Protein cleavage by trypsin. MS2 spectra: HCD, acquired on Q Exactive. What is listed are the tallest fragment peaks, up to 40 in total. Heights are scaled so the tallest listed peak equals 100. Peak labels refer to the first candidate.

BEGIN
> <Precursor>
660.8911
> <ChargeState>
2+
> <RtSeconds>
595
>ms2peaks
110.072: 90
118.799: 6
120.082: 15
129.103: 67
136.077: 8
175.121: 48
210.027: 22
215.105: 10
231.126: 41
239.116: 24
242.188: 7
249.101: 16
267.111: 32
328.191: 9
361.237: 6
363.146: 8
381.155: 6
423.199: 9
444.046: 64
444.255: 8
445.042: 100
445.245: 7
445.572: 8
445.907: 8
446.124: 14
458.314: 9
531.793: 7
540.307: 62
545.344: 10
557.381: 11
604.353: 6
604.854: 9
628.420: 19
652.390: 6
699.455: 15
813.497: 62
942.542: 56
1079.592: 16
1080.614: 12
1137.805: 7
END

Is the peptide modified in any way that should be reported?
No.

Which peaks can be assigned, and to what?
| m/z | ion |
|---|---|
| 110.072 | imm. H |
| 175.121 | y1 |
| 239.116 | internal-HE-CO |
| 242.188 | b2 |
| 249.101 | internal-HE-H2O |
| 267.111 | internal-HE |
| 361.237 | b3-H2O |
| 363.146 | internal-HEN-H2O |
| 381.155 | internal-HEN |
| 458.314 | y4 |
| 531.793 | y10-NH3++ |
| 540.307 | y10++ |
| 557.381 | y5 |
| 604.353 | y11++ |
| 628.420 | y6 |
| 652.390 | p-NH3++ |
| 699.455 | y7 |
| 813.497 | y8 |
| 942.542 | y9 |
| 1079.592 | y10 |

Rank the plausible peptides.
IKHENAAVVIAR
Match confidence: 99%

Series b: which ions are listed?
b2.

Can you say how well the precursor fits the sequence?
The expected m/z is 660.8910, making the error +0.2 ppm.